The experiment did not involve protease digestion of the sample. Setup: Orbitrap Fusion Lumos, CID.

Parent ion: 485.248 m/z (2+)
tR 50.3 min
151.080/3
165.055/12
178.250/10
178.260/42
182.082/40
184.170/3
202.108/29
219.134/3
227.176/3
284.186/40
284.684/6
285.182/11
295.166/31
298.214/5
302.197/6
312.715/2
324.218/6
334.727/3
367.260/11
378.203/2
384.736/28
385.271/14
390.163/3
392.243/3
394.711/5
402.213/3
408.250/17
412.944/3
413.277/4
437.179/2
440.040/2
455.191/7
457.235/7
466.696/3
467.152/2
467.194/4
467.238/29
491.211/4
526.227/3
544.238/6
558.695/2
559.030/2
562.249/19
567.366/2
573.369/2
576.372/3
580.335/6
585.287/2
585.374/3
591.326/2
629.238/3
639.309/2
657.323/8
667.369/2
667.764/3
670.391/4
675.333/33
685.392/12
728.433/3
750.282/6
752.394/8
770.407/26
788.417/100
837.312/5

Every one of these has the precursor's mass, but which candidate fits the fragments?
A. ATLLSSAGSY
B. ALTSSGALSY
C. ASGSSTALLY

Best fit: C
Matching b and y ions: 2 for A, 2 for B and 10 for C.

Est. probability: 99%
Assigned peaks: 182.082 (y1+) | 227.176 (int(LL)) | 295.166 (y2+) | 298.214 (int(ALL)) | 390.163 (b5+) | 408.250 (y3+) | 491.211 (b6+) | 544.238 (b7-H2O+) | 562.249 (b7+) | 580.335 (y5+) | 657.323 (b8-H2O+) | 667.369 (y6+) | 675.333 (b8+) | 770.407 (b9-H2O+) | 788.417 (b9+)